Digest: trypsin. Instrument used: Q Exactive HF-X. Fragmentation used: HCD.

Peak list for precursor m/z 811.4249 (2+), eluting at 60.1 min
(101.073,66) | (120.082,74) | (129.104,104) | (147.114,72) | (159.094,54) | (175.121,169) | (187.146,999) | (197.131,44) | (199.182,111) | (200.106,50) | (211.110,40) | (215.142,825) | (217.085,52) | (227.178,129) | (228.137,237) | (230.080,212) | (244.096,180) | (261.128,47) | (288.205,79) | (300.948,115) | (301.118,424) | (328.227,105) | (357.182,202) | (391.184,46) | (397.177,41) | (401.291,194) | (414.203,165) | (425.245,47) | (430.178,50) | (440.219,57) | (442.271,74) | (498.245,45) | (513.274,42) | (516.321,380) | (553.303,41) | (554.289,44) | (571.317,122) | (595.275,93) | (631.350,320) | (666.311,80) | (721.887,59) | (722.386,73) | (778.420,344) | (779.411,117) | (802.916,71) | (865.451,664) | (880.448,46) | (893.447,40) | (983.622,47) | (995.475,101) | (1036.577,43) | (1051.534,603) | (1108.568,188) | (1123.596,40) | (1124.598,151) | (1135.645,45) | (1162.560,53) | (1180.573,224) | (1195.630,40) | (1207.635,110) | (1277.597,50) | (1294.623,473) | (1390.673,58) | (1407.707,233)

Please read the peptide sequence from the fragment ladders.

Since the precursor at m/z 811.4249 has charge 2+, its neutral mass is 1620.835 Da.

y series | from C-terminus | start H2O + H+ (19.018):
y1 175.121: +156.103 = R
y2 288.205: +113.084 = L/I
y3 401.291: +113.086 = L/I
y4 516.321: +115.030 = D
y5 631.350: +115.029 = possibly D
y6 778.420: +147.070 = F
y7 865.451: +87.031 = S
y8 1051.534: +186.083 = W
y9 1180.573: +129.039 = E
y10 1294.623: +114.050 = N
y11 1407.707: +113.084 = L/I
Delta (MH+ - last y): 214.14 = possibly L/I + T

The b series is read from the N-terminus and starts from a proton (1.007):
b2 215.142: +214.135 = possibly L/I + T
b3 328.227: +113.085 = L/I
b4 442.271: +114.044 = N
b5 571.317: +129.046 = E

These singly charged ions give only part of the sequence: (214.135 Da)LNEWSF(115.029 Da)DLLR. Leu and Ile weigh the same, so both are written L.

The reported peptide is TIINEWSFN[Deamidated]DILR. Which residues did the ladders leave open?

- TI: calculated 214.132, observed 214.135
- N[Deamidated]: calculated 115.027, observed 115.029
Its calculated mass is 1620.815 Da, and the precursor gives 1620.835.

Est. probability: 99%
Fragment ions: 175.121: y1, 288.205: y2, 401.291: y3, 516.321: y4, 631.350: y5, 778.420: y6, 865.451: y7, 1051.534: y8, 1180.573: y9, 1294.623: y10, 1407.707: y11, 215.142: b2, 328.227: b3, 442.271: b4, 571.317: b5, 1162.560: y9-H2O, 1277.597: y10-NH3, 1390.673: y11-NH3, 197.131: b2-H2O, 425.245: b4-NH3, 553.303: b5-H2O, 554.289: b5-NH3, 187.146: a2, 802.916: precursor-NH3++, 199.182: internal-II-CO, 227.178: internal-II, 228.137: internal-IN, 244.096: internal-NE, 357.182: internal-INE, 430.178: internal-NEW, 120.082: immonium F, 159.094: immonium W